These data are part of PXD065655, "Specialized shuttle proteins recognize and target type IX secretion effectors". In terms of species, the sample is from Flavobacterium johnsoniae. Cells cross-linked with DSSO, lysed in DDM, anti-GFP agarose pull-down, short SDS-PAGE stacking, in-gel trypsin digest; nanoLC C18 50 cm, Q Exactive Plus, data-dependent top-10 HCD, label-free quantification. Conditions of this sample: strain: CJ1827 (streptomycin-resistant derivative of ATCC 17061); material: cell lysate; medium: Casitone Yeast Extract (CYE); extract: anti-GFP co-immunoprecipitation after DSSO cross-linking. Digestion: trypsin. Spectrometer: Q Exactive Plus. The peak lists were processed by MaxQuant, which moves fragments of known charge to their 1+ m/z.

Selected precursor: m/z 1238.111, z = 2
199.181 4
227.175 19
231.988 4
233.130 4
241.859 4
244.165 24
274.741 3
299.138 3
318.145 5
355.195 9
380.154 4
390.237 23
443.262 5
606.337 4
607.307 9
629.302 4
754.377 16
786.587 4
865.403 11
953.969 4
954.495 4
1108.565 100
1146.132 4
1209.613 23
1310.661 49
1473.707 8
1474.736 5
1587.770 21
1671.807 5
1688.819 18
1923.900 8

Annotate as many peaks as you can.
  199.181 a2
  227.175 b2
  244.165 y2
  355.195 y3-H2O
  390.237 b3
  607.307 y5
  754.377 y6
  954.495 y8
  1108.565 y10
  1209.613 y11
  1310.661 y12
  1587.770 y14
  1688.819 y15

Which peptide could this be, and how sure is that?
ILYYSFTNYTTPGSIFSFEPK
P(correct): 0.99